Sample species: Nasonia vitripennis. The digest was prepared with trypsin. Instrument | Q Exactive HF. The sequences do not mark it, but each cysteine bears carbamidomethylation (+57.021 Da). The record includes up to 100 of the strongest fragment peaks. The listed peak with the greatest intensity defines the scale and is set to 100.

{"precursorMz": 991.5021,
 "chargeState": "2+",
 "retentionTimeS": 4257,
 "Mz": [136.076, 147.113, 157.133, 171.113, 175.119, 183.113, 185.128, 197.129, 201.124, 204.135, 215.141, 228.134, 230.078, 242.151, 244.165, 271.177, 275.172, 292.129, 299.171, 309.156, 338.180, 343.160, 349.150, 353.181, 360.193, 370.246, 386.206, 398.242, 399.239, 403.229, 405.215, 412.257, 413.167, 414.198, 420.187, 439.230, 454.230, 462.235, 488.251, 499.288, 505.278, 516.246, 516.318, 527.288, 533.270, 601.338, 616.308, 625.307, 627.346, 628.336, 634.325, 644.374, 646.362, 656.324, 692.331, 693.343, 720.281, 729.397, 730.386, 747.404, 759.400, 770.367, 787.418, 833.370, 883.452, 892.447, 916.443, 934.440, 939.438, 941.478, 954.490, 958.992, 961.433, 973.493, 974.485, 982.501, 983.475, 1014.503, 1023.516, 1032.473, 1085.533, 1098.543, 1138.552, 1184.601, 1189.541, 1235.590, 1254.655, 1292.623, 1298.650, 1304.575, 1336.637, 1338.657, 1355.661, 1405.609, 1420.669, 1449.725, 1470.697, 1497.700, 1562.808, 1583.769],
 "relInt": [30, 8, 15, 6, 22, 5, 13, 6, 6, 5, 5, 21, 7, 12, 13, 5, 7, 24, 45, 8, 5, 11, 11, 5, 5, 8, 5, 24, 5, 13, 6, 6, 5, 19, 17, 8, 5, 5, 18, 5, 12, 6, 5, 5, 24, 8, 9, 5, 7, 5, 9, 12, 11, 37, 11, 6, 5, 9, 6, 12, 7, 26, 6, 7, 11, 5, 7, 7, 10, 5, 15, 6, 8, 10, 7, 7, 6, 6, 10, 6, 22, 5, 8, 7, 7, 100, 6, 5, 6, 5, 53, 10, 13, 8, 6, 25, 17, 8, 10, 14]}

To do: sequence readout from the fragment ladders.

At charge 2+, a precursor m/z of 991.5021 gives a neutral mass of 1980.990 Da.

y-ion series, C-terminus onward, starting at 19.018 (water plus a proton):
y1 147.113: +128.095 = K
y2 204.135: +57.022 = G
y3 275.172: +71.037 = A
y4 403.229: +128.057 = Q
y5 516.318: +113.089 = L/I
y6 644.374: +128.056 = Q
y7 759.400: +115.026 = D
y9 1023.516: +264.116 = a gap that may be T + Y (this step gives no order)
y10 1138.552: +115.036 = D
y11 1235.590: +97.038 = P
y12 1336.637: +101.047 = T
y13 1449.725: +113.088 = L/I
y14 1562.808: +113.083 = L/I
End of the y ladder to MH+: 419.19 = a gap that this step does not resolve

Reading the b ions from the N-terminus, with a proton (1.007) as the start:
b? 292.129: +291.122 = a gap that may be Q + Y (this step gives no order)
b? 420.187: +128.058 = Q
b? 533.270: +113.083 = L/I
b? 646.362: +113.092 = L/I
b? 747.404: +101.042 = T

Putting the steps together: [291.122]QLLTPD[264.116]DQLQAGK. This is not a full sequence. Each L may be isoleucine.

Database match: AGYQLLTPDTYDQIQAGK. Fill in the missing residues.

291.122 = AGY (calculated 291.122)
264.116 = TY (calculated 264.111)
Total: 1980.979 Da calculated, 1980.990 Da from the precursor.

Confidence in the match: 90%
Labelled peaks:
136.076  Imm-Y
147.113  y1+
204.135  y2+
275.172  y3+
292.129  b3+
349.150  internal GYQ
386.206  y4-NH3+
403.229  y4+
405.215  internal YQL
420.187  b4+
462.235  internal GYQL
499.288  y5-NH3+
505.278  a5+
516.246  b5-NH3+
516.318  y5+
533.270  b5+
627.346  y6-NH3+
644.374  y6+
646.362  b6+
720.281  internal PDTYDQ
729.397  b7-H2O+
730.386  b7-NH3+
747.404  b7+
759.400  y7+
941.478  b9-H2O+
982.501  precursor-H2O++
1023.516  y9+
1138.552  y10+
1235.590  y11+
1336.637  y12+
1449.725  y13+
1562.808  y14+